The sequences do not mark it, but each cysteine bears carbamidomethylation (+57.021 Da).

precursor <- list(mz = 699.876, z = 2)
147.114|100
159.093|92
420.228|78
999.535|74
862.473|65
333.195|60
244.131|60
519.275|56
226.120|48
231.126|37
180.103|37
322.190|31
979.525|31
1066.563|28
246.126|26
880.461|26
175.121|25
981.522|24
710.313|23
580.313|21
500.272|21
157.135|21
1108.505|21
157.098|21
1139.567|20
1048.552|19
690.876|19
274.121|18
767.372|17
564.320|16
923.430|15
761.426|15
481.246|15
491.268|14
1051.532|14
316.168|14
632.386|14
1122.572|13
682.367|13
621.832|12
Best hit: GVDKHTELVSWK
Conf.: 99%
Modifications: none
Explained intensity: 73%
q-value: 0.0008
Measured neutral mass: 1397.737 Da
Assignments:
147.114,y(1)
333.195,y(2)
420.228,y(3)
632.386,y(5)
761.426,y(6)
862.473,y(7)
999.535,y(8)
500.272,y(8)^2+
564.320,y(9)^2+
621.832,y(10)^2+
157.098,b(2)
767.372,b(7)
880.461,b(8)
979.525,b(9)
1066.563,b(10)
316.168,y(2)-17
981.522,y(8)-18
491.268,y(8)-18^2+
519.275,b(5)-18
1048.552,b(10)-18
244.131,a(3)
690.876,parent-18^2+
246.126,internal SW-28
274.121,internal SW
481.246,internal HTEL
159.093,imm W

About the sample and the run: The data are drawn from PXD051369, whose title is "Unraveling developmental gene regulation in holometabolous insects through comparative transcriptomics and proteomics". Taxonomy: Bombyx mori. Conditions of this sample: material: whole animal; time: egg, freshly laid (white); stage: egg. The proteins were cleaved with trypsin. Precursors were fragmented using HCD; instrument: Orbitrap Exploris 480.